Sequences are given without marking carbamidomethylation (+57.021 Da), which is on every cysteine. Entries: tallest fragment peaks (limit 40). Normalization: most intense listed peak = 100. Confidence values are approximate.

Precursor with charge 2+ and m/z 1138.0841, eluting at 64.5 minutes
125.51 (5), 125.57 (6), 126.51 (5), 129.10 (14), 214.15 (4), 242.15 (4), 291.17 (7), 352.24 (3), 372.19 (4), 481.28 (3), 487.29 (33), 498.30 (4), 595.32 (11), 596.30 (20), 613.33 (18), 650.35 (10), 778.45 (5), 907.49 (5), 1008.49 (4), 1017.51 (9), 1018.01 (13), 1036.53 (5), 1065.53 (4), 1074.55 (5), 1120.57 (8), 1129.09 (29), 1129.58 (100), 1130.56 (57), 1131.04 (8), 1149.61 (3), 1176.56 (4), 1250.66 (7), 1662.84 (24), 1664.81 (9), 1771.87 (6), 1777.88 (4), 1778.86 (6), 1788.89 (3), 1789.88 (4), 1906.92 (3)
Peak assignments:
y3 +GSK 291.17
y5 +PV 487.29
y6 +Y 650.35
y7 +K 778.45
y8 +E 907.49
y9 +E 1036.53
y10 +I 1149.61
y11 +T 1250.66
y14 +PWE 1662.84
y15 +D 1777.88
y17 2+ +KQ 1017.51
b2 +QL 242.15
b4 +KQ 498.30
b5 +D 613.33
y1-H2O 129.10
y18-NH3 2+ 1065.53
b3-H2O 352.24
b4-NH3 481.28
b5-H2O 595.32
b5-NH3 596.30
b14-NH3 1771.87
a2 214.15
int(KQD) 372.19
y17 2+ isotope 1018.01
Candidate sequences:
1. QLKQDPWETIEEKYPVGSK: 99%
Mods: none
Calculated mass: 2274.1532 Da
Share of listed intensity explained: 46%
Cleavages seen: 11 of 18
Order taken from the database: Q1-L2, K3-Q4, P6-E8, P15-V16, G17-K19

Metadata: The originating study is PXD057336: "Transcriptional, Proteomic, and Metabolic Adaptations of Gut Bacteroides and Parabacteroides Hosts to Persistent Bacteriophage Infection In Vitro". Proteins were digested with trypsin. The fragmentation method was HCD, and the measurements were made on Orbitrap Exploris 480.